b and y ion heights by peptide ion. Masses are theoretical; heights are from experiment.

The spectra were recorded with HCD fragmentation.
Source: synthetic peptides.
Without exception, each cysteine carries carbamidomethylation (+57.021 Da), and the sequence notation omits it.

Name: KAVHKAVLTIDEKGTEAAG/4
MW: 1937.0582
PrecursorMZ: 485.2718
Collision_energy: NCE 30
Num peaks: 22
147.076 96 y2
200.139 6 b2
282.684 6 b5++
299.208 16 b3
318.203 13 b6++
367.737 38 b7++
424.279 100 b8++
436.267 32 b4
474.803 95 b9++
531.345 42 b10++
564.362 13 b5
574.325 62 b16+++
588.859 48 b11++
598.004 34 b17+++
653.380 49 b12++
717.427 18 b13++
734.467 27 b7
745.938 9 b14++
796.462 10 b15++
847.551 24 b8
860.983 22 b16++
948.599 15 b9

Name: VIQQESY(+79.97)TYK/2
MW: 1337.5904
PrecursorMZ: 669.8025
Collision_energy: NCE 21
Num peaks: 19
147.113 3 y1
213.160 18 b2
310.176 2 y2
341.218 20 b3
411.224 5 y3
469.277 6 b4
563.726 100 y8++
598.320 8 b5
620.268 19 y9++
654.253 6 y4
685.352 2 b6
741.286 18 y5
870.328 15 y6
928.381 2 b7
998.387 17 y7
1029.429 1 b8
1126.445 12 y8
1192.492 1 b9
1239.529 1 y9

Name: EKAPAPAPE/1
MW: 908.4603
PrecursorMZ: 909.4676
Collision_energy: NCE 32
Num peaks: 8
245.113 100 y2
329.182 20 b3
413.203 94 y4
426.235 25 b4
497.272 49 b5
581.293 94 y6
652.330 38 y7
665.362 44 b7

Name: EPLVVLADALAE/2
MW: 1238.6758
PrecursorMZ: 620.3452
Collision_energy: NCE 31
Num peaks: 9
148.060 69 y1
219.098 100 y2
439.255 7 b4
538.324 17 b5
651.408 15 b6
722.445 12 b7
837.472 49 b8
908.509 80 b9
1021.593 7 b10

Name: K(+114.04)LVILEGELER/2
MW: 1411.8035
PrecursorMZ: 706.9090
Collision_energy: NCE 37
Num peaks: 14
175.119 20 y1
304.162 2 y2
356.229 15 b2
417.246 11 y3
455.298 31 b3
546.288 2 y4
568.382 5 b4
603.310 33 y5
681.466 1 b5
732.352 27 y6
845.436 55 y7
958.520 78 y8
1057.589 100 y9
1170.673 25 y10

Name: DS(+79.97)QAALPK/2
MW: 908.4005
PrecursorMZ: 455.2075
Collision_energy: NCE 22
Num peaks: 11
147.113 9 y1
244.166 100 y2
283.033 8 b2
314.195 2 y6++
357.250 27 y3
411.091 3 b3
428.287 26 y4
482.128 6 b4
499.324 45 y5
553.165 7 b5
627.382 13 y6

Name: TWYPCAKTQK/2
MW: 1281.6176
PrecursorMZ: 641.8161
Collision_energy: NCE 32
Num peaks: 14
147.113 9 y1
275.171 3 y2
288.134 96 b2
368.195 4 y6++
376.219 4 y3
416.721 23 y7++
451.198 4 b3
498.253 23 y8++
504.314 4 y4
575.351 6 y5
735.382 8 y6
832.435 100 y7
995.498 37 y8
1008.461 2 b8

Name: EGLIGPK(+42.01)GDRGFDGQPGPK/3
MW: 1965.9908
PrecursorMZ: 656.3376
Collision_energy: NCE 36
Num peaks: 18
147.113 4 y1
187.071 27 b2
244.166 23 y2
300.155 18 b3
301.187 10 y3
398.240 56 y4
529.773 5 y10++
583.320 14 y6
615.797 14 y12++
698.347 2 y7
700.849 9 y13++
749.376 25 y14++
777.887 100 y15++
834.429 19 y16++
902.437 1 y9
919.481 1 y18++
1058.538 1 y10
1230.586 1 y12

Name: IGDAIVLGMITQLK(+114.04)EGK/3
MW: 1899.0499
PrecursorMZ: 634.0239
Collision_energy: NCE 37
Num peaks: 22
147.113 9 y1
171.113 24 b2
204.134 22 y2
286.140 48 b3
333.177 19 y3
357.177 61 b4
459.256 5 y7++
470.261 20 b5
569.329 26 b6
575.315 78 y4
581.318 5 y9++
688.399 62 y5
739.435 18 b8
816.457 29 y6
870.475 6 b9
917.505 100 y7
983.559 3 b10
1030.589 32 y8
1161.630 13 y9
1218.651 56 y10
1331.735 24 y11
1430.804 10 y12